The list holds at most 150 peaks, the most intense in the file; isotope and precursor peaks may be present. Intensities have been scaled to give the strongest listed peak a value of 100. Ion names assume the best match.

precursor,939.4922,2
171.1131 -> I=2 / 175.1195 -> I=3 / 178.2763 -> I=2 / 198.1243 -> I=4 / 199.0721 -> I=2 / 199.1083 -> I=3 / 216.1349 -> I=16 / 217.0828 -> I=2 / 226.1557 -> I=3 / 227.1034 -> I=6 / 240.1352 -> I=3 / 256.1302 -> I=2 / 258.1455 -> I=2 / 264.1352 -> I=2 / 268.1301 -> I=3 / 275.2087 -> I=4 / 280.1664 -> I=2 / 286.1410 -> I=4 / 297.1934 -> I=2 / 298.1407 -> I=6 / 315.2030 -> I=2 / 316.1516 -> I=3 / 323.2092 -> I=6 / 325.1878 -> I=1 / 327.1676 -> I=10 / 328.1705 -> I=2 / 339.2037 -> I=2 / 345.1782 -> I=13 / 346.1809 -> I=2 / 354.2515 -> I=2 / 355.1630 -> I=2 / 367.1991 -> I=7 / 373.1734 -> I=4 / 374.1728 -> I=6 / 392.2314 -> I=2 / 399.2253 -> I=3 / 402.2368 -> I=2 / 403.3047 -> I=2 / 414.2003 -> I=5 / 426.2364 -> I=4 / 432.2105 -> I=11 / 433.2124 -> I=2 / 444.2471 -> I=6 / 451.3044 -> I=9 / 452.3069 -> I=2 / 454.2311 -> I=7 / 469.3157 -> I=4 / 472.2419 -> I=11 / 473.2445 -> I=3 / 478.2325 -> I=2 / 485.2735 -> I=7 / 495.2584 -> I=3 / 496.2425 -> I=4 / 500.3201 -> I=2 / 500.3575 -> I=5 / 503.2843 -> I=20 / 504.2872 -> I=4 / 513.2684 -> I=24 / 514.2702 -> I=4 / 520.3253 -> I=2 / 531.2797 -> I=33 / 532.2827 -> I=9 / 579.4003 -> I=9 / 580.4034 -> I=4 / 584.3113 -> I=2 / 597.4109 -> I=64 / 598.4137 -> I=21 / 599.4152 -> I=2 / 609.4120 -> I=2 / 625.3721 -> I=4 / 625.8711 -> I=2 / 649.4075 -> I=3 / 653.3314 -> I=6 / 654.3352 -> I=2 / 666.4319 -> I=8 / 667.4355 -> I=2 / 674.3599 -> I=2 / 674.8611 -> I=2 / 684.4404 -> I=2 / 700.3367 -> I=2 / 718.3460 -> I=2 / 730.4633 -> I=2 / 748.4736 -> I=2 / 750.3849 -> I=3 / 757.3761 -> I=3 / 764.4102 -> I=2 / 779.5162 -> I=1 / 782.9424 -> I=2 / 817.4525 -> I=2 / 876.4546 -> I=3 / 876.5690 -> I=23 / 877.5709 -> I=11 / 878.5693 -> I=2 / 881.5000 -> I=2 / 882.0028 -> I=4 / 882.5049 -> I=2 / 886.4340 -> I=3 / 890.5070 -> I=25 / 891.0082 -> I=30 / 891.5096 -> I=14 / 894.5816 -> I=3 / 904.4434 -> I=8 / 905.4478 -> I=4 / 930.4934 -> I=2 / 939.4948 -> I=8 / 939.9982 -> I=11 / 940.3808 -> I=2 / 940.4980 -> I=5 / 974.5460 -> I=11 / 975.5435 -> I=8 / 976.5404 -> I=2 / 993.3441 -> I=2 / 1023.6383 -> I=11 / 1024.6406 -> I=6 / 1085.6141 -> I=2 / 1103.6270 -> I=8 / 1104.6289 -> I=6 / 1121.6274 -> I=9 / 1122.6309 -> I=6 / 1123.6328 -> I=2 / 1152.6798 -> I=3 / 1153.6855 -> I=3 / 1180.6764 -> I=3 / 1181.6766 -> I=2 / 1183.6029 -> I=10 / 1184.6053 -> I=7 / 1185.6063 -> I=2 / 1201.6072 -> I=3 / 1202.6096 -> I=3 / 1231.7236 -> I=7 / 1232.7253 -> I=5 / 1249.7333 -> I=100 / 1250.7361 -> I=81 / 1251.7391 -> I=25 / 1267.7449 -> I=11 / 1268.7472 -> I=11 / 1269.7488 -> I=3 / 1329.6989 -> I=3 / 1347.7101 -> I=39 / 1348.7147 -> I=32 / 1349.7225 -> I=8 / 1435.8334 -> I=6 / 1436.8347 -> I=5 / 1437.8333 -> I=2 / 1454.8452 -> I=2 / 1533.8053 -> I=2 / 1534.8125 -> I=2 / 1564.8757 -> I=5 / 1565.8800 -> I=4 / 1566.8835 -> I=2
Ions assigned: 275.2087 y2+ +KK, 403.3047 y3+ +K, 500.3575 y4+ +P, 597.4109 y5+ +P, 764.4102 y6+ +S[Phospho], 974.5460 y8+ +PL, 1347.7101 y11+ +PEF, 674.3599 y11++, 1533.8053 y13+ +SV, 216.1349 b2+ +SK, 345.1782 b3+ +E, 432.2105 b4+ +S, 531.2797 b5+ +V, 757.3761 b7+ +PE, 904.4434 b8+ +F, 666.4319 y6-H3PO4+, 779.5162 y7-H3PO4+, 876.5690 y8-H3PO4+, 1023.6383 y9-H3PO4+, 1152.6798 y10-H3PO4+, 1249.7333 y11-H3PO4+, 1329.6989 y11-H2O+, 625.3721 y11-H3PO4++, 1435.8334 y13-H3PO4+, 1564.8757 y14-H3PO4+, 782.9424 y14-H3PO4++, 198.1243 b2-H2O+, 199.1083 b2-NH3+, 327.1676 b3-H2O+, 414.2003 b4-H2O+, 513.2684 b5-H2O+, 886.4340 b8-H2O+, 1183.6029 b11-H3PO4+, 817.4525 b15-H3PO4++, 503.2843 a5+, 876.4546 a8+, 890.5070 precursor-H3PO4++, 930.4934 precursor-H2O++, 939.4948 precursor++, 199.0721 ES-H2O internal, 217.0828 ES internal, 226.1557 PK internal, 227.1034 PE internal, 240.1352 KE-H2O internal, 258.1455 KE internal, 298.1407 ESV-H2O internal, 316.1516 ESV internal, 323.2092 PPK internal, 354.2515 PKK internal, 374.1728 PEF internal, 444.2471 KESV internal, 451.3044 PPKK internal, 473.2445 VPEF internal, 584.3113 PEFPL internal, 700.3367 PLS[Phospho]PPK internal, 328.1705 b3-H2O+ isotope, 346.1809 b3+ isotope, 433.2124 b4+ isotope, 452.3069 PPKK internal isotope, 504.2872 a5+ isotope, 514.2702 b5-H2O+ isotope, 532.2827 b5+ isotope, 598.4137 y5+ isotope, 599.4152 y5+ 2nd isotope, 625.8711 y11-H3PO4++ isotope, 667.4355 y6-H3PO4+ isotope, 674.8611 y11++ isotope, 877.5709 y8-H3PO4+ isotope, 878.5693 y8-H3PO4+ 2nd isotope, 891.0082 precursor-H3PO4++ isotope, 891.5096 precursor-H3PO4++ 2nd isotope, 905.4478 b8+ isotope, 939.9982 precursor++ isotope, 940.4980 precursor++ 2nd isotope, 975.5435 y8+ isotope, 976.5404 y8+ 2nd isotope, 1024.6406 y9-H3PO4+ isotope, 1153.6855 y10-H3PO4+ isotope, 1184.6053 b11-H3PO4+ isotope, 1185.6063 b11-H3PO4+ 2nd isotope, 1250.7361 y11-H3PO4+ isotope, 1251.7391 y11-H3PO4+ 2nd isotope, 1348.7147 y11+ isotope, 1349.7225 y11+ 2nd isotope, 1436.8347 y13-H3PO4+ isotope, 1437.8333 y13-H3PO4+ 2nd isotope, 1534.8125 y13+ isotope, 1565.8800 y14-H3PO4+ isotope, 1566.8835 y14-H3PO4+ 2nd isotope
Candidate sequences:
1) SKESVPEFPLS[Phospho]PPKKK [high]
Mods: phosphorylation on S11
Chemical formula: C83H137N20O27P
Calculated mass: 1876.9700 Da
Intensity explained: 80%
Bond coverage: 11 of 15
Measured neutral mass: 1876.970 Da

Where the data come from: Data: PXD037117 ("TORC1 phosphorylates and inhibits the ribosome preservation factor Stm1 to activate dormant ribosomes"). Organisms in this study: Saccharomyces cerevisiae and Homo sapiens. Conditions of this sample: extract: phosphopeptides (Fe(III)-IMAC enrichment). Which instrument? Orbitrap Fusion Lumos.